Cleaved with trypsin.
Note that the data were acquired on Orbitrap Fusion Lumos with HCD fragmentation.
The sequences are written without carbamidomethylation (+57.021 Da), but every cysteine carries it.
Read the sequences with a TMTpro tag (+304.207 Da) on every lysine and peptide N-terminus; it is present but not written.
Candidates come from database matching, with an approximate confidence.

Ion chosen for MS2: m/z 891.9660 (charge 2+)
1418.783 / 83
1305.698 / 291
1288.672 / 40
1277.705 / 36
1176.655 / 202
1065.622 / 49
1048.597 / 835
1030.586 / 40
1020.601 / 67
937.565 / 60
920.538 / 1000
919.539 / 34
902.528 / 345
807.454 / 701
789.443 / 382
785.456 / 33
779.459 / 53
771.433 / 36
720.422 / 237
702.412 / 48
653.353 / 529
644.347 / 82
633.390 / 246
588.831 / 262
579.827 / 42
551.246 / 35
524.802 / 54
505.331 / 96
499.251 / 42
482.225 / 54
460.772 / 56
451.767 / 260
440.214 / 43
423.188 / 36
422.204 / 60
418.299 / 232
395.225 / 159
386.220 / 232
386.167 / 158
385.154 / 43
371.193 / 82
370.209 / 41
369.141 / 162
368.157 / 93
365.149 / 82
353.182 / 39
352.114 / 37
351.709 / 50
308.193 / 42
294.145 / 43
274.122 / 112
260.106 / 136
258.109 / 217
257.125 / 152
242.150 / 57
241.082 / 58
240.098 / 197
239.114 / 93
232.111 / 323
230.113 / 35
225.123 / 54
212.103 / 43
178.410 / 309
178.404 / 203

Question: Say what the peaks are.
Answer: 230.113 -> int. QE-CO, 232.111 -> int. CV-CO, 240.098 -> int. QE-H2O, 242.150 -> int. IQ, 257.125 -> int. QQ, 258.109 -> int. QE, 260.106 -> int. CV, 274.122 -> int. LC, 353.182 -> int. QEL-H2O, 365.149 -> y(3), 368.157 -> int. QQE-H2O, 370.209 -> int. IQQ, 371.193 -> int. QEL, 386.167 -> int. QQE, 418.299 -> b(1), 499.251 -> int. IQQE, 505.331 -> b(2), 633.390 -> b(3), 702.412 -> b(4)-H2O, 720.422 -> b(4), 779.459 -> a(5), 789.443 -> b(5)-H2O, 807.454 -> b(5), 902.528 -> b(6)-H2O, 920.538 -> b(6), 1020.601 -> a(7), 1030.586 -> b(7)-H2O, 1048.597 -> b(7), 1176.655 -> b(8), 1277.705 -> a(9), 1288.672 -> b(9)-NH3, 1305.698 -> b(9), 1418.783 -> b(10)

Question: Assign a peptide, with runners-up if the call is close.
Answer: LSQSSIQQELCVS (prob. 0.99)

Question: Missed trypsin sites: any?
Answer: Missed cleavages: none.

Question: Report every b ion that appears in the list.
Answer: b1, b2, b3, b4, b5, b6, b7, b8, b9 and b10.

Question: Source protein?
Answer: Zinc finger CCCH domain-containing protein 13 (ZC3H13, Q5T200), residues 1656 to 1668.